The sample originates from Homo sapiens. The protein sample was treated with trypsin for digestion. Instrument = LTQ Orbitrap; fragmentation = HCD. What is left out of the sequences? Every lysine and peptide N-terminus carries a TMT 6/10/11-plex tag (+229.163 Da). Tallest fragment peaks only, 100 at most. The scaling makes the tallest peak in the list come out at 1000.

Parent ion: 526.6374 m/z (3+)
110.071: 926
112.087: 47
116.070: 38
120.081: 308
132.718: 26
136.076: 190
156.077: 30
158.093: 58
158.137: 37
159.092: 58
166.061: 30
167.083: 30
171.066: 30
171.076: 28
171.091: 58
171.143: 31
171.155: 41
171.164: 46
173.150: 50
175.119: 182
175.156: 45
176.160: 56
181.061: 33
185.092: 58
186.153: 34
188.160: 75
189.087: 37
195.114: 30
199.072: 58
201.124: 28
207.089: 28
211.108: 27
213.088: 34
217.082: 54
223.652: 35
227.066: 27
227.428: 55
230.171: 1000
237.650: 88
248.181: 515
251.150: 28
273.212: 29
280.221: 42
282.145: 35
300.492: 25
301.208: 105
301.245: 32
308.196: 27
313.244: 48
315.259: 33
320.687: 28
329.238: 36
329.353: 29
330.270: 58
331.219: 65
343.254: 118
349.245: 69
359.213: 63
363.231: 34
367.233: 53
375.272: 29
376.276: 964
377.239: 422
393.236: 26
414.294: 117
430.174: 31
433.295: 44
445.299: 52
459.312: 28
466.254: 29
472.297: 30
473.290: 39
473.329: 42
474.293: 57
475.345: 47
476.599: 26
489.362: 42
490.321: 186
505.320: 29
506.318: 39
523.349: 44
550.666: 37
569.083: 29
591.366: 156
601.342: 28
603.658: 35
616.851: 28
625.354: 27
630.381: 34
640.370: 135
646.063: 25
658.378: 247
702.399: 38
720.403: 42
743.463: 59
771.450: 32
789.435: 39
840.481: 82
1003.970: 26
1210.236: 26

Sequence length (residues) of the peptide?
It has 10 residues.

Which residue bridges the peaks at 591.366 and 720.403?
The step is 129.037; glutamate (E) has residue mass 129.043 and matches it.

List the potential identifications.
FPPSLSETNK - 0.99

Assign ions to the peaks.
376.28 -> y1; 490.32 -> y2; 591.37 -> y3; 720.40 -> y4; 601.34 -> y9^2; 377.24 -> b1; 474.29 -> b2; 658.38 -> b4; 473.29 -> y2-17; 702.40 -> y4-18; 789.44 -> y5-18; 640.37 -> b4-18; 840.48 -> b6-18; 349.25 -> a1; 630.38 -> a4; 282.15 -> PPS internal; 120.08 -> F immonium; 230.17 -> whole tag

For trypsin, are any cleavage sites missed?
It has none.

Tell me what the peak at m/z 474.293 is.
m/z 474.293 is identified as b2, representing the first 2 residues (FP), charge 1+.

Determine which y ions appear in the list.
y1, y2, y3, y4 and y9.